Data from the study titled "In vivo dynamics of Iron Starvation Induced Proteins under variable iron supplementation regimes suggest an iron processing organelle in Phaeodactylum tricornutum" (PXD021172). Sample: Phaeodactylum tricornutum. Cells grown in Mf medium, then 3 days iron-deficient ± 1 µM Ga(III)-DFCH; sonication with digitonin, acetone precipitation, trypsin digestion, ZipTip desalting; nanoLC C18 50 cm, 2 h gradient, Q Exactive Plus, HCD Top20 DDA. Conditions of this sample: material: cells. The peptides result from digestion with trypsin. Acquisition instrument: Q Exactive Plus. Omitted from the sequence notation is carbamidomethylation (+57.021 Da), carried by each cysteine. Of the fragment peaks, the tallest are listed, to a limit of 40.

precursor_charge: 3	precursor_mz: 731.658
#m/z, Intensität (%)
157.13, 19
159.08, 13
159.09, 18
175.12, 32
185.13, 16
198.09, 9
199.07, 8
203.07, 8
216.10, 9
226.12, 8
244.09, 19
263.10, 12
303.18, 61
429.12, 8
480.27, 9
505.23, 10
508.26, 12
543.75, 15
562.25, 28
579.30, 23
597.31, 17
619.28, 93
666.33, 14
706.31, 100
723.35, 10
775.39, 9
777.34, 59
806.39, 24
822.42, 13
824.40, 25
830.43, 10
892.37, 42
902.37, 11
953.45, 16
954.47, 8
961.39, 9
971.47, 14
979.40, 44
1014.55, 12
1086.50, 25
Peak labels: 175.12 (y1) | 303.18 (y3) | 505.23 (y5) | 562.25 (y6) | 619.28 (y7) | 706.31 (y8) | 777.34 (y9) | 892.37 (y10) | 979.40 (y11) | 185.13 (b2) | 508.26 (b4) | 579.30 (b5) | 666.33 (b6) | 723.35 (b7) | 824.40 (b8) | 971.47 (b9) | 1086.50 (b10) | 543.75 (b10(2+)) | 961.39 (y11-18) | 806.39 (b8-18) | 953.45 (b9-18) | 157.13 (a2) | 480.27 (a4) | 159.08 (int(AS)) | 198.09 (int(QS-18)) | 203.07 (int(SD)) | 216.10 (int(QS)) | 244.09 (int(DQ)) | 263.10 (int(FD)) | 159.09 (immonium W)
Proposed peptide: LAWHASGTFDQSDASGGSDGAR (99%)
PTMs: none | Explained intensity: 88% | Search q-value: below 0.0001 | Precursor neutral mass: 2191.952 Da | Stretches of unproven order: L1-A2, W3-H4, S18-D19, G20-A21